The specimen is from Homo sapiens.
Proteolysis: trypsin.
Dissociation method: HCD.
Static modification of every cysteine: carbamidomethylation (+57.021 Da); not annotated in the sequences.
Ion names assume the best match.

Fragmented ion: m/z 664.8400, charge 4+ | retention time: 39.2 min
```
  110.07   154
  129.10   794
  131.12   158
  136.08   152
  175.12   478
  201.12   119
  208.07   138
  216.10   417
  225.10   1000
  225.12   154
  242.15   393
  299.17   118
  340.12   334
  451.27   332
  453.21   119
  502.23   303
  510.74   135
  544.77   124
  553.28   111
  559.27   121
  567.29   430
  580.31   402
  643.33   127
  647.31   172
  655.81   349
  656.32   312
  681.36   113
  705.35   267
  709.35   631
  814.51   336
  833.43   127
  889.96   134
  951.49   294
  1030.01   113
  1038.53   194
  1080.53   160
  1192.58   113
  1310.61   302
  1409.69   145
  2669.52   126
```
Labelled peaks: 175.12 (y_1) | 451.27 (y_3) | 580.31 (y_4) | 709.35 (y_5) | 951.49 (y_7) | 1080.53 (y_8) | 1310.61 (y_10) | 655.81 (y_10^2) | 1409.69 (y_11) | 705.35 (y_11^2) | 225.10 (b_2) | 340.12 (b_3) | 453.21 (b_4) | 510.74 (b_10^2) | 567.29 (b_11^2) | 502.23 (b_10-NH3^2) | 1030.01 (b_19-NH3^2) | 201.12 (internal VT) | 110.07 (immonium H) | 136.08 (immonium Y)
Assignment: SHDLKPNGGNILVTEENKEEYIR with an M+1 precursor (prob. 90%)
Modified residues: none | Molecular formula: C114H183N33O40 | Calculated mass: 2654.3300 Da | Cleavages seen: 13 of 22 | Observed mass: 2655.331 Da (M+1 peak)